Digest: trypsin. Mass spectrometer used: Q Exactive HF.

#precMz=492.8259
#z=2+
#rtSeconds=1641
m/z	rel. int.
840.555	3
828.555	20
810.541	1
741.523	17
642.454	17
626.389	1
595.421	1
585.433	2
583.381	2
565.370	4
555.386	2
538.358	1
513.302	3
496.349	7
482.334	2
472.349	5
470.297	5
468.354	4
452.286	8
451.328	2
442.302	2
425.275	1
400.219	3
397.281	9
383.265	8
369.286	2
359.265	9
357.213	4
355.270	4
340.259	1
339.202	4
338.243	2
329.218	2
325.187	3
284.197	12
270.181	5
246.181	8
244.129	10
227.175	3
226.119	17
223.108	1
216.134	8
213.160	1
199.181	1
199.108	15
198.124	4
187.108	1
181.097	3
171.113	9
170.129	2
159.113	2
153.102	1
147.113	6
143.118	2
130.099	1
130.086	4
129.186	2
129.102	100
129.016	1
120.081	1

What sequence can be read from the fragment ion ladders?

The precursor's neutral mass is 983.637 Da, given m/z 492.8259 and charge 2+.

y series read C-terminus first; origin at water plus a proton (19.018):
y1 147.113: +128.095 = K
y2 246.181: +99.068 = V
y3 359.265: +113.084 = L/I
y4 472.349: +113.084 = L/I
y5 585.433: +113.084 = L/I
y6 642.454: +57.021 = G
y7 741.523: +99.069 = V
y8 828.555: +87.032 = S
From the final y ion to the whole peptide (MH+): 156.09 = V with the terminal +57.02

Starting from a proton (1.007), the b series reads from the N-terminus:
b2 244.129: +243.122 = tentatively D + K, or R + S, order unknown
b ion 400.219: +156.090 = tentatively R, or G + V, order unknown
b ion 513.302: +113.083 = L/I
b ion 626.389: +113.087 = L/I
Interval from the last b ion to the full peptide (MH+ less H2O): 340.24 = a gap, left open

The peptide (cam)-VSVGLLLVK is the match, with a theoretical mass of 983.638 Da. The ladders do not distinguish L from I.

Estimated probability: 85%
Annotated peaks:
- y1, 147.113
- y2, 246.181
- y3, 359.265
- y4, 472.349
- y5, 585.433
- y6, 642.454
- y7, 741.523
- y8, 828.555
- b2, 244.129
- b4, 400.219
- b5, 513.302
- b6, 626.389
- y1-NH3, 130.086
- y8-H2O, 810.541
- b2-H2O, 226.119
- b3-H2O, 325.187
- a1, 129.102
- a2, 216.134
- GL-CO internal, 143.118
- SV-CO internal, 159.113
- GL internal, 171.113
- SV internal, 187.108
- LL-CO internal, 199.181
- LV internal, 213.160
- LL internal, 227.175
- VGL internal, 270.181
- GLL internal, 284.197
- LLL internal, 340.259
- SVGL internal, 357.213
- VGLL internal, 383.265
- GLLL internal, 397.281